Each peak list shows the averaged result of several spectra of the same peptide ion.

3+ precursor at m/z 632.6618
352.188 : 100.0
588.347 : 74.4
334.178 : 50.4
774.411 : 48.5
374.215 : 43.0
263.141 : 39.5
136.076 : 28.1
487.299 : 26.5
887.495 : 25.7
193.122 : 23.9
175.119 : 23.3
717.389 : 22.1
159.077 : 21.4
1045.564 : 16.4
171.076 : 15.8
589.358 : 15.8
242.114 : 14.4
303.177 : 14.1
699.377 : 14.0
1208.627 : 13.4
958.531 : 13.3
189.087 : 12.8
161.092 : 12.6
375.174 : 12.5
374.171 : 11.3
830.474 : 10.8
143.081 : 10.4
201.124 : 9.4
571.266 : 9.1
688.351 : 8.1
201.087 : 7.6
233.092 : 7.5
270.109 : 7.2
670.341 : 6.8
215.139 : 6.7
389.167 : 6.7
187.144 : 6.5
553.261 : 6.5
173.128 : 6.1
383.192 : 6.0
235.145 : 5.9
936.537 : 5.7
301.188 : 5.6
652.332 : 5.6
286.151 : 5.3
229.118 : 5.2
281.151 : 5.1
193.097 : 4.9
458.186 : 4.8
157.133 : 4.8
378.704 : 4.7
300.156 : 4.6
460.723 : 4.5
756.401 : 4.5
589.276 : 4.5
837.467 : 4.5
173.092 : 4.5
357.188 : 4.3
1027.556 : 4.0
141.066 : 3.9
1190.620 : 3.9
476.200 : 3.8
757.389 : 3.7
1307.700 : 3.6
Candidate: STAESIVYSALE[+57.0215]TLAQR
Reliability: 0.99
Monoisotopic mass: 1894.9636 Da | Share of listed intensity explained: 64% | Cleavages seen: 14 of 16 | From protein: Small ribosomal subunit protein uS7 (rpsG, P02359) | Position in protein: 37-53 | Protein's organism: Escherichia coli | Order not fixed by the main ion series: S1-T2, A3-E4
What each peak is: y(5) (588.35), y(6) (774.41), y(3) (374.22), int(VY) (263.14), Y immonium (136.08), y(4) (487.30), y(7) (887.50), y(1) (175.12), int(SA) (159.08), y(9) (1045.56), b(2)-H2O (171.08), y(5) isotope (589.36), b(3)-H2O (242.11), y(2) (303.18), y(10) (1208.63), y(8) (958.53), b(2) (189.09), a(2) (161.09), int(SI) (201.12), b(6)-H2O (571.27), b(7) (688.35), int(AE) (201.09), b(7)-H2O (670.34), int(TL) (215.14), b(4) (389.17), int(TL-CO) (187.14), int(SI-CO) (173.13), int(VY-CO) (235.15), y(2)-NH3 (286.15), b(5)-H2O (458.19), y(6)-H2O^2 (378.70), int(LE[+57.0215]) (300.16), y(6)-H2O (756.40), int(TA) (173.09), y(3)-NH3 (357.19), y(9)-H2O (1027.56), int(SA-H2O) (141.07), y(10)-H2O (1190.62), b(5) (476.20), y(6)-NH3 (757.39), y(11) (1307.70)

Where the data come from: This one is from Escherichia coli. Precursors were fragmented using HCD.